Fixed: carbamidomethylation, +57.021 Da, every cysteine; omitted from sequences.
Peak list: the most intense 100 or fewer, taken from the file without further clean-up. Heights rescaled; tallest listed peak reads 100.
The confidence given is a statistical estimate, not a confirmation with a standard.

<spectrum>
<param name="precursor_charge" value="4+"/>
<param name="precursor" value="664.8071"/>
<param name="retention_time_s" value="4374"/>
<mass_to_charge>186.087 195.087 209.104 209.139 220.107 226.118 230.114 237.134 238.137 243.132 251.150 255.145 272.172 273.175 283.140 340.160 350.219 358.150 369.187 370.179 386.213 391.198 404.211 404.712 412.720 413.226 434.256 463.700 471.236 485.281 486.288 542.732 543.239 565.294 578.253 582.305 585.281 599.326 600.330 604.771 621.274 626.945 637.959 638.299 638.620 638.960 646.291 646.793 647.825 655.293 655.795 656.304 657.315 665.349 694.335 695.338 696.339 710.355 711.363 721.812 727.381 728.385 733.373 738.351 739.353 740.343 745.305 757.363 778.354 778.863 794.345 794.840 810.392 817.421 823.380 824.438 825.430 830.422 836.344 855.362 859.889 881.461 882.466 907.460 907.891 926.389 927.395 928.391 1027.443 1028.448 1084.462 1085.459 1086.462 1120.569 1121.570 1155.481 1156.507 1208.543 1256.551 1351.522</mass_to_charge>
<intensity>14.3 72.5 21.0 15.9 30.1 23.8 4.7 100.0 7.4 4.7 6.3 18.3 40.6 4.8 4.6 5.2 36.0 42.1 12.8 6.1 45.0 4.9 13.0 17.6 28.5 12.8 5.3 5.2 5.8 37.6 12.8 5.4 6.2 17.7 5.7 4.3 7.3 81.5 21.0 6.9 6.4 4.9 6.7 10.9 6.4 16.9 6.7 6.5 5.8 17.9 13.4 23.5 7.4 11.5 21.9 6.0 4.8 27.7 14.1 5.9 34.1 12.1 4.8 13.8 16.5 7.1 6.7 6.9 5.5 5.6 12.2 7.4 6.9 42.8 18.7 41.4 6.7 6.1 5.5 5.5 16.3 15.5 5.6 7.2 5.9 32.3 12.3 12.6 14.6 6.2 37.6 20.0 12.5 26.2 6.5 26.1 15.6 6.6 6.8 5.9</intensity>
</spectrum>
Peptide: VHLSGEEGHFDTYDTSGPQNVNPR (confidence 99%)
Formula: C113H166N34O41 | Theoretical neutral mass: 2655.1950 Da | Share of listed intensity explained: 52% | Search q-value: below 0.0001 | Protein match: ThiC-associated domain-containing protein (LOC100787350, I1N019) | Precursor neutral mass: 2655.199 Da
Matched peaks: y2 (272.172), y3 (386.213), y4 (485.281), y5 (599.326), y6 (727.381), y7 (824.438), y7^2 (412.720), y8 (881.461), b2 (237.134), b3 (350.219), b11 (1208.543), b11^2 (604.771), b12^2 (655.293), b14^2 (794.345), y2-NH3 (255.145), y3-NH3 (369.187), y5-NH3 (582.305), y6-NH3 (710.355), y7-NH3^2 (404.211), b12-H2O^2 (646.291), b17-H2O^2 (907.891), a2 (209.139), internal GH (195.087), internal PQ (226.118), internal HL (251.150), internal GPQ (283.140), internal PQN (340.160), b2+i (238.137), y2+i (273.175), y7^2+i (413.226), y4+i (486.288), y5+i (600.330), b12-H2O^2+i (646.793), b12^2+i (655.795), y6-NH3+i (711.363), y6+i (728.385), b14^2+i (794.840), y8+i (882.466)

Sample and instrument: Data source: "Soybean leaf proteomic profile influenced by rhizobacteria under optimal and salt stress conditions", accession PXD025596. Source species: Glycine max. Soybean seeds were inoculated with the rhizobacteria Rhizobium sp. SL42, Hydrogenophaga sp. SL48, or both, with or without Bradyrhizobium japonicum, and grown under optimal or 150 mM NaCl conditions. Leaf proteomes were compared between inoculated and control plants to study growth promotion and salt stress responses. Sample conditions: material: leaf; setting: growth chamber, vermiculite; time: 28 days after planting. The proteins were cleaved with trypsin. The mass spectrometer used for acquisition was Q Exactive HF.